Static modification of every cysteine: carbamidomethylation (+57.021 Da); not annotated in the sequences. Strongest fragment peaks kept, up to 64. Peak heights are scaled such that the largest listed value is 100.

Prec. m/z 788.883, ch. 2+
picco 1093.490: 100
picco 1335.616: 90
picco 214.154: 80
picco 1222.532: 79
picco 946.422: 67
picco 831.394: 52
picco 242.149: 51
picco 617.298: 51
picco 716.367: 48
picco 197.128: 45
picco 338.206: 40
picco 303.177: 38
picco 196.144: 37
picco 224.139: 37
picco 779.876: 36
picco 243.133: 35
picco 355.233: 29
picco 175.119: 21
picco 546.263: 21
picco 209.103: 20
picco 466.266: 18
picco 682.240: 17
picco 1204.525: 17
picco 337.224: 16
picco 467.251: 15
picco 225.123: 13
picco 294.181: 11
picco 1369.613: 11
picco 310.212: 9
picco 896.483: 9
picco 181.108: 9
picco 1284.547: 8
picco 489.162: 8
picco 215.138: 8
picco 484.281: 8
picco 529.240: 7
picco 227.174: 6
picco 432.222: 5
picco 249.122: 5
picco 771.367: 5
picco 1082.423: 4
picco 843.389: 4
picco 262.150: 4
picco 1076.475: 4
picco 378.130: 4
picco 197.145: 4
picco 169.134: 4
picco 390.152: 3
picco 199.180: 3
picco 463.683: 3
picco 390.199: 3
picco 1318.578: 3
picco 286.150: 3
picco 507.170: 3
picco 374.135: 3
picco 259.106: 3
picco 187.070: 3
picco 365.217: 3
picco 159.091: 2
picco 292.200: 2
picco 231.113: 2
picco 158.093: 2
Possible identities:
  QLLEFDDVANEQR (prob. 99%)
Chemical formula: C67H105N19O25
Cleavages seen: 11 of 12
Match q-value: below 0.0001
Protein match: Protein translocase subunit SecA (secA, Q9LCT3)
Stretches of unproven order: Q1-L2
Ions assigned:
158.093 → y_1-NH3
175.119 → y_1
199.180 → LL-CO internal
214.154 → a_2
215.138 → LE-CO internal
224.139 → b_2-H2O
225.123 → b_2-NH3
227.174 → LL internal
242.149 → b_2
243.133 → LE internal
286.150 → y_2-NH3
303.177 → y_2
337.224 → b_3-H2O
338.206 → b_3-NH3
355.233 → b_3
378.130 → FDD internal
390.199 → LEF internal
432.222 → y_3
466.266 → b_4-H2O
467.251 → b_4-NH3
484.281 → b_4
507.170 → EFDD internal
529.240 → y_4-NH3
546.263 → y_4
617.298 → y_5
716.367 → y_6
779.876 → prec-H2O^2+
831.394 → y_7
843.389 → b_7-H2O
946.422 → y_8
1093.490 → y_9
1204.525 → y_10-H2O
1222.532 → y_10
1318.578 → y_11-NH3
1335.616 → y_11
Apparently also in the isolation window: HADDNEPFSSLAFK (2+, m/z 789.36): b_2 209.103, y_2 294.181, y_3 365.217, b_6 682.240, y_8 896.483, b_12 1284.547

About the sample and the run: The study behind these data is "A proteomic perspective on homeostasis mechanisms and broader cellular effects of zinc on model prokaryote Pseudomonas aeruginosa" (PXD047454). The biological source of the sample is Pseudomonas aeruginosa PAO1. Conditions of this sample: material: cells; medium: M9 minimal medium; time: 16 h (mid-log phase). Enzyme: trypsin. Instrument of acquisition: Q Exactive.